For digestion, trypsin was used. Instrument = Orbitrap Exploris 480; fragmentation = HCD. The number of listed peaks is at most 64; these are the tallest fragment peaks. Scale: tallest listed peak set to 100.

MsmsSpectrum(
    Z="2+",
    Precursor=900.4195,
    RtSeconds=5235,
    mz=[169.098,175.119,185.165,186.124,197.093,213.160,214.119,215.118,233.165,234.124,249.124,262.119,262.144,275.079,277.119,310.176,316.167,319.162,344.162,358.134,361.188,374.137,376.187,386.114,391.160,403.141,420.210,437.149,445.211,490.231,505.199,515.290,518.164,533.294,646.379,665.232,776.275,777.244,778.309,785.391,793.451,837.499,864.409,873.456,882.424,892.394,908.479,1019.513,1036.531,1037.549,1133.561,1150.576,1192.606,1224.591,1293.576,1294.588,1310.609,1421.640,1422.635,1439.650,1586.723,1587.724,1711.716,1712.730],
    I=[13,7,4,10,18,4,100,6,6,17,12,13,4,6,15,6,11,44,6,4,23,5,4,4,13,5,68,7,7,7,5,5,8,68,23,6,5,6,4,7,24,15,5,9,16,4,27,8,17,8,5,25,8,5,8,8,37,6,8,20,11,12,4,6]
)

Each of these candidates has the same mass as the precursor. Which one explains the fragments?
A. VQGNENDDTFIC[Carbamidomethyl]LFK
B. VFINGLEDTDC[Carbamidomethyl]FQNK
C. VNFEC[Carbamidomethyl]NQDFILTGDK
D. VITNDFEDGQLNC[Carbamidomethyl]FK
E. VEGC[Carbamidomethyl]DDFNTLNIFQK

Candidate C.

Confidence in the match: confident
Interpreted peaks: 319.162 = y3; 420.210 = y4; 533.294 = y5; 646.379 = y6; 793.451 = y7; 908.479 = y8; 1036.531 = y9; 1150.576 = y10; 1310.609 = y11; 1439.650 = y12; 1586.723 = y13; 214.119 = b2; 361.188 = b3; 490.231 = b4; 1019.513 = y9-NH3; 1293.576 = y11-NH3; 1421.640 = y12-H2O; 1422.635 = y12-NH3; 197.093 = b2-NH3; 344.162 = b3-NH3; 186.124 = a2; 234.124 = int NF-CO; 249.124 = int FE-CO; 262.119 = int NF; 275.079 = int C[Carbamidomethyl]N; 277.119 = int FE; 358.134 = int NQD; 376.187 = int DFI; 391.160 = int NFE; 403.141 = int C[Carbamidomethyl]NQ; 437.149 = int FEC[Carbamidomethyl]; 518.164 = int C[Carbamidomethyl]NQD; 1294.588 = y11-NH3 iso1; 1587.724 = y13 iso1